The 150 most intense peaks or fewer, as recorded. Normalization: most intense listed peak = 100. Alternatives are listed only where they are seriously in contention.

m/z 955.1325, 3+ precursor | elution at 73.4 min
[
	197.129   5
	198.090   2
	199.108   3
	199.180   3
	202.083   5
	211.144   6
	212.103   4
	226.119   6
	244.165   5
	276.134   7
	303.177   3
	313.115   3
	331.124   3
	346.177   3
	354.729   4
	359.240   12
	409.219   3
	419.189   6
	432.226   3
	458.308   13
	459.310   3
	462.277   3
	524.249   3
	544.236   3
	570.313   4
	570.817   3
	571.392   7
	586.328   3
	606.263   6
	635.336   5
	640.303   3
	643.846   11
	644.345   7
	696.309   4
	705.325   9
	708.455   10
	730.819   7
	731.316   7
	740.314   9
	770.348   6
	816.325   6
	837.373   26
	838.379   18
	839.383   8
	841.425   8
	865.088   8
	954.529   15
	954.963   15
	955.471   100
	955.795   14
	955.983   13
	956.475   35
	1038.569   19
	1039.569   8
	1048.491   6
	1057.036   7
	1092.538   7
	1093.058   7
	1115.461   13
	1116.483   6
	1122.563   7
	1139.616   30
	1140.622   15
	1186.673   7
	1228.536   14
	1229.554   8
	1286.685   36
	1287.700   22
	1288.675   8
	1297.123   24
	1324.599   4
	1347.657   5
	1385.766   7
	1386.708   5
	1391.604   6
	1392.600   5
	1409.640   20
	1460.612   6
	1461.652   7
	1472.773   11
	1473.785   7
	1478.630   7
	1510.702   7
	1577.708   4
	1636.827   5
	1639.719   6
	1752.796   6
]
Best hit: NSEGQYHCPVLYSVFTDNTHIVAIR
How sure: 99%
Modified residues: none
Molecular formula: C127H191N35O39S
Cleavages seen: 16 of 24
Taxon: Mus musculus
Order not fixed by the main ion series: N1-S2, G4-Y6, C8-V10, N18-T19, A23-R25
Assignments:
1286.685 y11
1139.616 y10
1038.569 y9
1140.622 y10 M+1
1228.536 b11
458.308 y4
1115.461 b10
359.240 y3
643.846 y11(2+)
1472.773 y13
708.455 y6
1039.569 y9 M+1
571.392 y5
730.819 b13-H2O(2+)
1473.785 y13 M+1
1385.766 y12
1093.058 y19(2+)
731.316 b13-H2O(2+) M+1
1478.630 b13
644.345 y11(2+) M+1
1391.604 b12
1460.612 b13-H2O
816.325 b7
606.263 b11-NH3(2+)
197.129 int PV
1392.600 b12 M+1
202.083 b2
635.336 y11-NH3(2+)
570.313 y10(2+)
1577.708 b14
696.309 b12(2+)
354.729 y6(2+)
570.817 y10(2+) M+1
462.277 y8(2+)
331.124 b3
313.115 b3-H2O
459.310 y4 M+1

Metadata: Sample from Mus musculus. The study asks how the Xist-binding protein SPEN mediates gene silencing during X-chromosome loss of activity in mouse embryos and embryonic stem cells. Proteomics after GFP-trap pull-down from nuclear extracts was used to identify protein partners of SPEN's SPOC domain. The sample: material: nuclear extract; extract: GFP-trap immunoprecipitate. Enzyme: trypsin. Which instrument and fragmentation? Q Exactive HF-X and HCD.